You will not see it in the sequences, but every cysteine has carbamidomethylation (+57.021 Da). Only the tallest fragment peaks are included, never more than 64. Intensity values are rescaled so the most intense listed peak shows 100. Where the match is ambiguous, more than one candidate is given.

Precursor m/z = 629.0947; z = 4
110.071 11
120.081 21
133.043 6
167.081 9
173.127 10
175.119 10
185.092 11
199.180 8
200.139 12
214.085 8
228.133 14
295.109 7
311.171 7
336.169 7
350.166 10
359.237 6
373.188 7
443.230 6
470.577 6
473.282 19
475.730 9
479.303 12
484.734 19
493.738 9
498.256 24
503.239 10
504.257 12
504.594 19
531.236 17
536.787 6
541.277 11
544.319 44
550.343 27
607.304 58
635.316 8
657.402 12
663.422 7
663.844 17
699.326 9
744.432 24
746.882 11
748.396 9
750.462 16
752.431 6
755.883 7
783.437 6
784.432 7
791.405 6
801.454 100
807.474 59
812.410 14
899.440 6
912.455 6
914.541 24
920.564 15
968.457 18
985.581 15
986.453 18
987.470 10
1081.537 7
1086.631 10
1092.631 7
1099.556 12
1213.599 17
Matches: {"FM[Oxidation]VHPAISSINLTTALGSLANIAR": "near certain, 99%"}
PTMs: oxidation on M2
Calculated mass: 2512.3472 Da
Observed mass: 2512.350 Da
Residues whose order the peaks leave open: F1-M2, V3-H4, P5-A6, I22-A23
Explained peaks:
imm(H)	110.071
imm(F)	120.081
y1	175.119
internal IN-CO	200.139
internal IN	228.133
b2	295.109
b6²⁺	350.166
y3	359.237
y4	473.282
b9-H2O²⁺	484.734
b9²⁺	493.738
a4	503.239
b4	531.236
b10-H2O²⁺	541.277
y5	544.319
b11²⁺	607.304
y6	657.402
b12²⁺	663.844
b6	699.326
y7	744.432
b14-H2O²⁺	755.883
y8-H2O	783.437
y8-NH3	784.432
b15-H2O²⁺	791.405
y8	801.454
b7	812.410
b8	899.440
y9	914.541
b9-H2O	968.457
y10	985.581
b10-H2O	1081.537
y11	1086.631
b10	1099.556
b11	1213.599

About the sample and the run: The specimen is from Homo sapiens. Sample details: extract: diGly (K-epsilon-GG) ubiquitin remnant enrichment; method: triplex SILAC (light/medium/heavy), basic reversed-phase fractionation, Q Exactive; silac mix: light lenalidomide 1 uM, medium lenalidomide 0.1 uM, heavy DMSO; fraction: 8. The peptides result from digestion with trypsin. How were the ions fragmented? By HCD.